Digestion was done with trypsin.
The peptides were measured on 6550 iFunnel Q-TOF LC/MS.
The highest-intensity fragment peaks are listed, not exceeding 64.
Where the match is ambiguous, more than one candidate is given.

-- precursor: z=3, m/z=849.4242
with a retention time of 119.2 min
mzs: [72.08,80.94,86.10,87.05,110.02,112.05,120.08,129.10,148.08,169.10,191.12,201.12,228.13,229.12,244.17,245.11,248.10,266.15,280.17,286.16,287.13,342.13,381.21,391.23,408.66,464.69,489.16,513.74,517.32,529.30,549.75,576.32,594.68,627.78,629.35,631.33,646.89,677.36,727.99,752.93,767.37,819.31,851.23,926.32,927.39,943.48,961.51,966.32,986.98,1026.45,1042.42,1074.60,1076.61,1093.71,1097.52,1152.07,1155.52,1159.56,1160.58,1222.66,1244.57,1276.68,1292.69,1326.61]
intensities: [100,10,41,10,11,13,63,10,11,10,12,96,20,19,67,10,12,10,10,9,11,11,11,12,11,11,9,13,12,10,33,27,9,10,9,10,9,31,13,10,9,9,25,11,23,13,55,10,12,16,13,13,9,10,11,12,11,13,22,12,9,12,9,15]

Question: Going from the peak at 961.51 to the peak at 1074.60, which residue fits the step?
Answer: Gap of 113.09 observed, consistent with residue mass 113.08 for leucine or isoleucine (L/I).

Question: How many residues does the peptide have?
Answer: Number of residues: 23.

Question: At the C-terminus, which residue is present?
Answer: Lysine (K)

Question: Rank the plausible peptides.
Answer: DLPDEDIEDIVAFLNGLTGQFPK - high

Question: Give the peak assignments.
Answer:
| m/z | ion |
|---|---|
| 72.08 | imm. V |
| 86.10 | imm. L/I |
| 87.05 | imm. N |
| 120.08 | imm. F |
| 129.10 | y1-H2O |
| 201.12 | a2 |
| 228.13 | internal LN |
| 229.12 | b2 |
| 244.17 | y2 |
| 287.13 | internal TGQ |
| 342.13 | internal PDE |
| 391.23 | y3 |
| 529.30 | y10-NH3(2+) |
| 576.32 | y5 |
| 677.36 | y6 |
| 752.93 | y14(2+) |
| 927.39 | b8 |
| 961.51 | y9 |
| 1042.42 | b9 |
| 1074.60 | y10 |
| 1155.52 | b10 |
| 1159.56 | y21(2+) |
| 1292.69 | y12 |

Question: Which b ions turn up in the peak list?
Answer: b2, b8, b9 and b10.

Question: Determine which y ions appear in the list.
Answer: y2, y3, y5, y6, y9, y10, y12, y14 and y21.

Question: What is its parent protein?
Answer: Methylamine utilization protein MauG (MEALZ_2671, G4SY49), residues 297 to 319.

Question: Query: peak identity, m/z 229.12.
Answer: That's b2 at m/z 229.12, in other words the first 2 residues (DL), charge 1+.